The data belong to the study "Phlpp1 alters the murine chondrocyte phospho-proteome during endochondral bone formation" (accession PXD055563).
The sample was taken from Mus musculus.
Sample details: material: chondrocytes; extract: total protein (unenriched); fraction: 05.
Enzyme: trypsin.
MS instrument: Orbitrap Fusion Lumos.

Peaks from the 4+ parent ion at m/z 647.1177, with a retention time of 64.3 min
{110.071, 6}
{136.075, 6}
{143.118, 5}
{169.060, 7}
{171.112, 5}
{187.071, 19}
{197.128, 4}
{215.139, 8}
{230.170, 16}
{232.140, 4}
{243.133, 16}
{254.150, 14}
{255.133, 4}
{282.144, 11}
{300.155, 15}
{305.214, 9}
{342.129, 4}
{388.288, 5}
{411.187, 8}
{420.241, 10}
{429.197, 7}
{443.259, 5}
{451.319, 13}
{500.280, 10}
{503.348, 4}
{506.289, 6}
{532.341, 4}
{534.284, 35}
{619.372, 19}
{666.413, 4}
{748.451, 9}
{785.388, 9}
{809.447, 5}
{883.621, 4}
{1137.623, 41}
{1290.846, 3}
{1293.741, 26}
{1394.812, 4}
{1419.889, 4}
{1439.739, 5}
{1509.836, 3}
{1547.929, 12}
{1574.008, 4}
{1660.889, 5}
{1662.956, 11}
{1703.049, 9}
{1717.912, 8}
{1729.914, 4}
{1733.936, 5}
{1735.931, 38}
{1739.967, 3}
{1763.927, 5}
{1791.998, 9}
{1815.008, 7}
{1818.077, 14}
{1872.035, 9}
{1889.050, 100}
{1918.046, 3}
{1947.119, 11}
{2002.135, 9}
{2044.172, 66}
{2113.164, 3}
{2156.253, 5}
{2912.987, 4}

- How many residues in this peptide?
  Residues: 14.

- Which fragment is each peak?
  451.319 is y1 +K(tmtpro); 883.621 is y2 +K(tmtpro); 1574.008 is y5 +EEK(tmtpro); 1703.049 is y6 +E; 1818.077 is y7 +D; 1947.119 is y8 +E; 2044.172 is y9 +P; 187.071 is b2 +EG; 300.155 is b3 +L; 429.197 is b4 +E; 169.060 is b2-H2O; 282.144 is b3-H2O; 411.187 is b4-H2O; 342.129 is PED internal; 305.214 is tag ion

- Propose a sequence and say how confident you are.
  EGLELPEDEEEK(tmtpro)K(tmtpro)K(tmtpro)
Match probability: 99%

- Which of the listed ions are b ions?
  b2, b3 and b4.

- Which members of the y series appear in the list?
  y1, y2, y5, y6, y7, y8 and y9.

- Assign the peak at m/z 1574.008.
  mz=1574.008; ion=y5; description=the last 5 residues (EEKKK), charge 1+

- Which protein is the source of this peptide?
  Heat shock protein HSP 90-alpha (Hsp90aa1, P07901), residues 548 to 561; it is shared, with other genes numbering 1.